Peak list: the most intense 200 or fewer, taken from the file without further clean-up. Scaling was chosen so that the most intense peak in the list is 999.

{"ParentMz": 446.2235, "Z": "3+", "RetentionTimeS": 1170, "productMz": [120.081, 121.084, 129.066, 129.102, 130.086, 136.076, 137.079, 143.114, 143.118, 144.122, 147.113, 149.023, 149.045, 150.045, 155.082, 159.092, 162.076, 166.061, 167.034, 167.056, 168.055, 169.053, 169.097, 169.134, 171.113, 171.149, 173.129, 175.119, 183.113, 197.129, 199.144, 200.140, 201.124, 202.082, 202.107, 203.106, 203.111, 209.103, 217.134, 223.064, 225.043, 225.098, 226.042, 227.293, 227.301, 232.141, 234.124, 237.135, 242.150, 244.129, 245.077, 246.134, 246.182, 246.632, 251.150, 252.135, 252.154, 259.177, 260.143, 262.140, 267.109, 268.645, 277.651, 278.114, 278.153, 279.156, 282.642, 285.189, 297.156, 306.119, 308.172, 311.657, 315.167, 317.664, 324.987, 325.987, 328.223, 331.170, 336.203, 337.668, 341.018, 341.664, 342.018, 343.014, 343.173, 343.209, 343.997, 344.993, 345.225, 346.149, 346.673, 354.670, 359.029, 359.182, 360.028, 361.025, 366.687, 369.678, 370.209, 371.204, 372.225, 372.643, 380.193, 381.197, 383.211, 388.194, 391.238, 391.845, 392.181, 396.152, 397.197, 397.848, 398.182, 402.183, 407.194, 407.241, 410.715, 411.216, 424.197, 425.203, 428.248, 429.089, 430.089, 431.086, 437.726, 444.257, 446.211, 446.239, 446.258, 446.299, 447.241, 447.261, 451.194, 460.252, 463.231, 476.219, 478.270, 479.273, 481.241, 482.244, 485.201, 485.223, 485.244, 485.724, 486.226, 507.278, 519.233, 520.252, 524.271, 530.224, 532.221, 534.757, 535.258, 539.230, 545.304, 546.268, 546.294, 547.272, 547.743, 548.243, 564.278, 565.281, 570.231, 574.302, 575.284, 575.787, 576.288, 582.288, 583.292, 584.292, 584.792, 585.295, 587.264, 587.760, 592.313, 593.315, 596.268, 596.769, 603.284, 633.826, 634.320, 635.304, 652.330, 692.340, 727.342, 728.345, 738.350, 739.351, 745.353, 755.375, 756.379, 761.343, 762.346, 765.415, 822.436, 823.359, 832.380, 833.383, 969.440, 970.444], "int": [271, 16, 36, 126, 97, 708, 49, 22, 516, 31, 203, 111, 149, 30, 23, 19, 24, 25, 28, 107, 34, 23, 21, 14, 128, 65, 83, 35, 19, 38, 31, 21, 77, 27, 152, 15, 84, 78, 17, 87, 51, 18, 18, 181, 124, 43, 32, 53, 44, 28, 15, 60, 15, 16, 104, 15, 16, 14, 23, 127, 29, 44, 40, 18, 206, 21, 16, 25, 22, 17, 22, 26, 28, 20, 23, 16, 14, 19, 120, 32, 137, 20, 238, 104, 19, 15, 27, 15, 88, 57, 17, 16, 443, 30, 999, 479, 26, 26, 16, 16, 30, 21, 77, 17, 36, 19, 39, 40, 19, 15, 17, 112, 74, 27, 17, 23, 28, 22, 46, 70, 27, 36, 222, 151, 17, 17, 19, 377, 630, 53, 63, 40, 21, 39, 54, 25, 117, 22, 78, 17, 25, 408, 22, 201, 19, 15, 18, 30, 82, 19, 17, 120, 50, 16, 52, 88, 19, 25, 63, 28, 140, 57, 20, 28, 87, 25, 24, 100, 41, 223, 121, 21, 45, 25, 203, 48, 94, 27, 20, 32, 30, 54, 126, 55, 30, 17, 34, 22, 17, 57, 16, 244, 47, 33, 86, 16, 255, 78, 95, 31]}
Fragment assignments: y1 +K = 147.113 | y2 +M = 278.153 | y3 +I = 391.238 | y4 +S = 478.270 | y5 +N = 592.313 | y6 +Y = 755.375 | b2 +IH = 251.150 | b3 +E = 380.193 | b4 +T = 481.241 | b5 +T = 582.288 | b6 +Y = 745.353 | y1-H2O = 129.102 | y1-NH3 = 130.086 | y2-H2O = 260.143 | y5-H2O = 574.302 | y5-NH3 = 575.284 | y6-NH3 = 738.350 | y6-NH3++ = 369.678 | y9-H2O++ = 534.757 | y10-H2O++ = 603.284 | b4-H2O = 463.231 | b5-H2O = 564.278 | b5-H2O++ = 282.642 | b6-H2O = 727.342 | b10-NH3++ = 587.264 | internal NSI-H2O = 297.156 | internal NSI = 315.167 | internal NSIM = 446.211 | imm. Y = 136.076 | imm. Y isotope = 137.079 | b2 isotope = 252.154 | y2 isotope = 279.156 | b3 isotope = 381.197 | y4 isotope = 479.273 | b4 isotope = 482.244 | y9-H2O++ isotope = 535.258 | b5-H2O isotope = 565.281 | y5-NH3 isotope = 576.288 | b5 isotope = 583.292 | y5 isotope = 593.315 | b6-H2O isotope = 728.345 | y6-NH3 isotope = 739.351 | y6 isotope = 756.379
Hits: {"IHETTYNSIMK": "high, 99%"}
Modified residues: none; Formula: C58H93N15O19S; Intensity explained: 22%; Cleavages seen: 9 of 10; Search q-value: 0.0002; Neutral mass: 1335.649 Da

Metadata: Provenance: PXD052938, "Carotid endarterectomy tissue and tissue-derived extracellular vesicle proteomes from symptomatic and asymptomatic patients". The sample was sourced from Homo sapiens. The sample was digested using trypsin. Setup: Orbitrap Exploris 480, HCD.